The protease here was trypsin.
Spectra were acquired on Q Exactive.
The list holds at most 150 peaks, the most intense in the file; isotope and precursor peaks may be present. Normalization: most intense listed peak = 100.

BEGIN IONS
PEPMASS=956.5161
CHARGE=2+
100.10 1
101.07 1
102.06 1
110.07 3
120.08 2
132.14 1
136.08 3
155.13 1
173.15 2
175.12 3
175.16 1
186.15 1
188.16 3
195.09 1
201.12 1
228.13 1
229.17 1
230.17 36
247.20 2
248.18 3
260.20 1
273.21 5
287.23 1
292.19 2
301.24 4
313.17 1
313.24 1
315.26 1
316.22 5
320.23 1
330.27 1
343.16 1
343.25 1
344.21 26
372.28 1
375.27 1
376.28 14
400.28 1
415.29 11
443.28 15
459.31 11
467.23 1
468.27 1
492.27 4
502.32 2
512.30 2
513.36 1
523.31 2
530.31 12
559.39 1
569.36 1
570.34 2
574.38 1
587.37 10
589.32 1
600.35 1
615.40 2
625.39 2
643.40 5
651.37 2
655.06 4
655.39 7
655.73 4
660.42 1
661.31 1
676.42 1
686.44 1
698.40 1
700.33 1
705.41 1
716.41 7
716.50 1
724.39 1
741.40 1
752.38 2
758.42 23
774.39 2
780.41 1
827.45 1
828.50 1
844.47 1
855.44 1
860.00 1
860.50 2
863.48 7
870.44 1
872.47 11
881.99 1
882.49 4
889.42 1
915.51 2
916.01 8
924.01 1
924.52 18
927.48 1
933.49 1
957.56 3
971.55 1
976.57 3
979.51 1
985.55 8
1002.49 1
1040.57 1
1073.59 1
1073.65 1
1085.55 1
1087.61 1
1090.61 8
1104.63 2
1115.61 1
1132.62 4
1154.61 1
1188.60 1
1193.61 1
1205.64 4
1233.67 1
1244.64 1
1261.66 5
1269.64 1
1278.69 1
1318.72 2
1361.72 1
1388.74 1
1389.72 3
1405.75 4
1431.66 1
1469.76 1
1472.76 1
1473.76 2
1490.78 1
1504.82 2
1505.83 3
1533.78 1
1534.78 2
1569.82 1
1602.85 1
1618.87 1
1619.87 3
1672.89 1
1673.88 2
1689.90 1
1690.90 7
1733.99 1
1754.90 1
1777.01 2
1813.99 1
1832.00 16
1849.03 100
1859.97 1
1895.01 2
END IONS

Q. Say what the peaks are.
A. y1 376.28, y2 523.31, y3 651.37, y4 780.41, y5 927.48, y6 1040.57, y7 1154.61, y8 1269.64, y10 1469.76, b1 344.21, b2 443.28, b3 530.31, b4 643.40, b5 758.42, b6 872.47, b7 985.55, b8 1132.62, b9 1261.66, b10 1389.72, y2-CH4SO 459.31, y3-CH4SO 587.37, y4-CH4SO 716.41, y5-CH4SO 863.48, y6-CH4SO 976.57, y7-CH4SO 1090.61, y8-CH4SO 1205.64, y9-CH4SO 1318.72, y10-CH4SO 1405.75, y11-CH4SO 1504.82, b3-H2O 512.30, b4-H2O 625.39, b5-NH3 741.40, b6-NH3 855.44, b9-NH3 1244.64, b11-CH4SO 1472.76, a1 316.22, a2 415.29, a3 502.32, a4 615.40, a6 844.47, a7 957.56, a8 1104.63, a9 1233.67, a10 1361.72, p-CH4SO^2+ 924.52, internal-LDN 343.16, Imm-Q 101.07, Imm-E 102.06, Imm-F 120.08, whole tag 230.17

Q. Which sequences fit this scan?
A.
#1 (tmt)-NVSLDNLFEQM(ox)K(tmt) [99%]

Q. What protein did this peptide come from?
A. Translation initiation factor IF-2 (infB, P65133), residues 489 to 500.

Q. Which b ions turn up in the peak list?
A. b1, b2, b3, b4, b5, b6, b7, b8, b9 and b10.

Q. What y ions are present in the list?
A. y1, y2, y3, y4, y5, y6, y7, y8 and y10.

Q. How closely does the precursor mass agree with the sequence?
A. The theoretical m/z is 956.5161, which gives an error of -0.1 ppm.